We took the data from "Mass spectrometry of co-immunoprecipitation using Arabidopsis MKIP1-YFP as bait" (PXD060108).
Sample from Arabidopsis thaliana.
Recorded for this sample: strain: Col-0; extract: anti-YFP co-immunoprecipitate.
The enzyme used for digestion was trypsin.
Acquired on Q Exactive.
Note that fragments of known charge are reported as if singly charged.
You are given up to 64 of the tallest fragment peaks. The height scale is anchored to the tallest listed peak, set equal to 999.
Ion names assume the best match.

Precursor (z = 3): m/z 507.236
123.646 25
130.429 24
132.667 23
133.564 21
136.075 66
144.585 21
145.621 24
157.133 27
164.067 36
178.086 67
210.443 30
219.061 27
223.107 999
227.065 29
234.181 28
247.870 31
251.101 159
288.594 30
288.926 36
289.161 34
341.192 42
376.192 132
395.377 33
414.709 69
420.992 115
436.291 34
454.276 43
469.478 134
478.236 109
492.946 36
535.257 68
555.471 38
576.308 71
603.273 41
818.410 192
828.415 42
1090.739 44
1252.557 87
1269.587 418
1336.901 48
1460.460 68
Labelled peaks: y3 +GGR 289.161 | y4 +S 376.192 | y6 +SI 576.308 | y8 +NQ 818.410 | y9²⁺ +H 478.236 | y10²⁺ +N 535.257 | y12 +AE 1269.587 | b2 +SY 251.101 | y12-NH3 1252.557 | a2 223.107 | Y immonium 136.075
Top hit: SYAENHNQSISGGR (confidence 0.99)
Modified residues: none | Elemental formula: C61H94N22O24 | Monoisotopic mass: 1518.6811 Da | Intensity explained: 65% | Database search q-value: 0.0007 | Precursor neutral mass: 1518.686 Da | Peptide ends: one end was not made by the enzyme